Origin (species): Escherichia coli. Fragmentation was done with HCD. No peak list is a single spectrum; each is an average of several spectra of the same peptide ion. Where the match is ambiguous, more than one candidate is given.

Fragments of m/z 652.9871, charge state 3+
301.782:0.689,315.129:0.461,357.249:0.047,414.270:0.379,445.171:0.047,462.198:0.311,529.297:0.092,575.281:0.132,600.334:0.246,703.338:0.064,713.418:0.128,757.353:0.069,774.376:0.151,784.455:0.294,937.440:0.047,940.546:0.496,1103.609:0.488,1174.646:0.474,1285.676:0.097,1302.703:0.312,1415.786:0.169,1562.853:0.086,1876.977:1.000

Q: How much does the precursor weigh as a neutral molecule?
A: 1955.939 Da, the result of (m/z minus 1.00728) times 3.

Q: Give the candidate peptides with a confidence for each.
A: NAEFLQAY[Phospho]GVAIADGPLK [0.99]

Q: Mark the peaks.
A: 940.546 -> y10, 315.129 -> b3, 414.270 -> y4, 462.198 -> b4, 784.455 -> y8, 600.334 -> y6, 774.376 -> b7, 575.281 -> b5, 713.418 -> y7, 529.297 -> y5, 757.353 -> b7-17, 703.338 -> b6, 445.171 -> b4-17, 357.249 -> y3

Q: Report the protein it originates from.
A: Thiol peroxidase (tpx, P0A862), residues 111 to 128.

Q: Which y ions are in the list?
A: y3, y4, y5, y6, y7, y8 and y10.

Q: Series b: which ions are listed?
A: b3, b4, b5, b6 and b7.